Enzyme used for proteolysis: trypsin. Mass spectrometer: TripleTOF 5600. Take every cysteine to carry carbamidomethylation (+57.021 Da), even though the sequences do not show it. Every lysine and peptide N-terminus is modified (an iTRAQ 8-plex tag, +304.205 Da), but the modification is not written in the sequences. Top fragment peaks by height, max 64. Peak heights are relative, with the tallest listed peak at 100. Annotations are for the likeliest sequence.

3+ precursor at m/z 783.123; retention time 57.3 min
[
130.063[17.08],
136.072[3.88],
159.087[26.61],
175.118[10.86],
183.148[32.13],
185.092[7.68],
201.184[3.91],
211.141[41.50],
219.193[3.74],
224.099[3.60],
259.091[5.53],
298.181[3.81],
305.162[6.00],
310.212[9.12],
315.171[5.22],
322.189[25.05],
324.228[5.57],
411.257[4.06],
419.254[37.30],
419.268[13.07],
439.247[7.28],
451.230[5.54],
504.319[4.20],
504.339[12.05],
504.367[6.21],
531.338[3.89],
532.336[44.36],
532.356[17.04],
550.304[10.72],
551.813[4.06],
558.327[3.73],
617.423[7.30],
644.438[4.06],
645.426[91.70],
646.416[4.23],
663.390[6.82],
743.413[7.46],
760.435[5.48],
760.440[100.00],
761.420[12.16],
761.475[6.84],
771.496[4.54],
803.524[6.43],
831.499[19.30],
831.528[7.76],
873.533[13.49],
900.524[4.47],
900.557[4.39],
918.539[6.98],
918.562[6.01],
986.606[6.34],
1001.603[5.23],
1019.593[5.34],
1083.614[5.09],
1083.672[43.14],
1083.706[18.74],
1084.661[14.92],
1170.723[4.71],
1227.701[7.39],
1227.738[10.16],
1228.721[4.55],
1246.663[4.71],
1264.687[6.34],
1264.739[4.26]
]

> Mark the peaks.
175.118 is y1 +R, 322.189 is y2 +F, 451.230 is y3 +E, 550.304 is y4 +V, 663.390 is y5 +L, 760.435 is y6 +P, 873.533 is y7 +I, 986.606 is y8 +L, 1083.672 is y9 +P, 1227.701 is y11 +GS, 419.254 is b1 +N, 532.336 is b2 +L, 645.426 is b3 +L, 831.499 is b4 +W, 918.539 is b5 +S, 1019.593 is b6 +T, 1264.687 is b9 +TGS, 305.162 is y2-NH3, 743.413 is y6-NH3, 900.524 is b5-H2O, 1246.663 is b9-H2O, 504.339 is a2, 617.423 is a3, 185.092 is int SP, 310.212 is int PLV, 324.228 is int PLI

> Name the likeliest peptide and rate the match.
NLLWSTTGSPLIPLVEFR [near certain]

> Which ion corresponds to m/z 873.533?
m/z 873.533 is identified as y7, representing the last 7 residues (IPLVEFR), charge 1+.

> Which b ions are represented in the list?
b1, b2, b3, b4, b5, b6 and b9.